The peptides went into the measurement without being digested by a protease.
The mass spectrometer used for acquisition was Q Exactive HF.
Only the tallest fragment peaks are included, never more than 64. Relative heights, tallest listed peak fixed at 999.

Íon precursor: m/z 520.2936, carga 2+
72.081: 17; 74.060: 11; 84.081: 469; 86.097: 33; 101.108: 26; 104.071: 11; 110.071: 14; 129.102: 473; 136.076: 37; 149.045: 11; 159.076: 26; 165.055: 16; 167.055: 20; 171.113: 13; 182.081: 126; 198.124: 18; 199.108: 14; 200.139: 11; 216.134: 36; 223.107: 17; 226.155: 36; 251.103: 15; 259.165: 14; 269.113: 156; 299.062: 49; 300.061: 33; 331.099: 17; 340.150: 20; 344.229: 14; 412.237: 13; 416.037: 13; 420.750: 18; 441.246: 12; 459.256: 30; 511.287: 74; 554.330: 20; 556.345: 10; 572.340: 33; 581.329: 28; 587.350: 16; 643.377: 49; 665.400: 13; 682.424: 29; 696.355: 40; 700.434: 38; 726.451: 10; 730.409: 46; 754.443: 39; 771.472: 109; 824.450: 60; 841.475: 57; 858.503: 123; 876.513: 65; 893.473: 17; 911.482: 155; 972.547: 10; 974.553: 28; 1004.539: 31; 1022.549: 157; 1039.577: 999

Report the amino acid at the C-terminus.
Tyrosine (Y)

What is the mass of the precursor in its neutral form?
It is 1038.573 Da, since (m/z − 1.00728) × 2 gives that value.

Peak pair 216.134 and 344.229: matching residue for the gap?
The distance between the peaks is 128.095, which fits the residue mass of lysine (K), 128.095.

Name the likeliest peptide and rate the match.
KSKDKIASY (99%)

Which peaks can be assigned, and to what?
84.08  immonium K-NH3
86.10  immonium L/I
101.11  a(1)+
136.08  immonium Y
182.08  y(1)+
198.12  b(2)-H2O+
199.11  b(2)-NH3+
216.13  b(2)+
251.10  y(2)-H2O+
269.11  y(2)+
340.15  y(3)+
344.23  b(3)+
420.75  b(8)-H2O++
441.25  b(4)-H2O+
459.26  b(4)+
511.29  precursor-H2O++
581.33  y(5)+
587.35  b(5)+
682.42  b(6)-H2O+
696.36  y(6)+
700.43  b(6)+
754.44  b(7)-NH3+
771.47  b(7)+
824.45  y(7)+
841.48  b(8)-NH3+
858.50  b(8)+
893.47  y(8)-H2O+
911.48  y(8)+
1039.58  precursor+

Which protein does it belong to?
Ankyrin repeat domain-containing protein 12 (ANKRD12, Q6UB98, Homo sapiens), residues 29 to 37.

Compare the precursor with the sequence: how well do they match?
The error is +1.6 ppm relative to the theoretical m/z of 520.2928.

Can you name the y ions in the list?
y1, y2, y3, y5, y6, y7 and y8.